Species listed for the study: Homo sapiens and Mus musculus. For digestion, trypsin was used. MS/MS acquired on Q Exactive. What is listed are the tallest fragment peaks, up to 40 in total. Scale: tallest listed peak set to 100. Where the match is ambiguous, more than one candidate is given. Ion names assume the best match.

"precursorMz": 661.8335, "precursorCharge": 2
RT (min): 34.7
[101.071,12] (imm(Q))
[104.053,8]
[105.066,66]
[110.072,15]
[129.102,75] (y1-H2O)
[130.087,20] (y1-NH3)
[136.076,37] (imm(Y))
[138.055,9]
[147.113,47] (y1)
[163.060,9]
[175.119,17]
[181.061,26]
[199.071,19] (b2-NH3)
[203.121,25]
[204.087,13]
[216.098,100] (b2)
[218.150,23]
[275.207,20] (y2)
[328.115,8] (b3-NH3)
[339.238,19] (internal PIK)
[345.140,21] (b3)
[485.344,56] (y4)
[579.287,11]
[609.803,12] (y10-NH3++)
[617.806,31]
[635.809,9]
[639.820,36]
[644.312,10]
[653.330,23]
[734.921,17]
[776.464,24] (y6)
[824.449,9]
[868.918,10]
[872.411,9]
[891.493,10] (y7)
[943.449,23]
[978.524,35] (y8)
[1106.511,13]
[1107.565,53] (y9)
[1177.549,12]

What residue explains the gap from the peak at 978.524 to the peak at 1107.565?
Gap: 129.041 | Match: glutamate (E) | Residue mass: 129.043

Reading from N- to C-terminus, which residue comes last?
Residue: lysine (K).

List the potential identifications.
SQESDYQPIKK
Confidence: confident, 99%

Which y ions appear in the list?
y1, y2, y4, y6, y7, y8 and y9.

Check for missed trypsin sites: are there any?
Yes; the enzyme missed 1, after K10.

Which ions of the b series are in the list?
b2 and b3.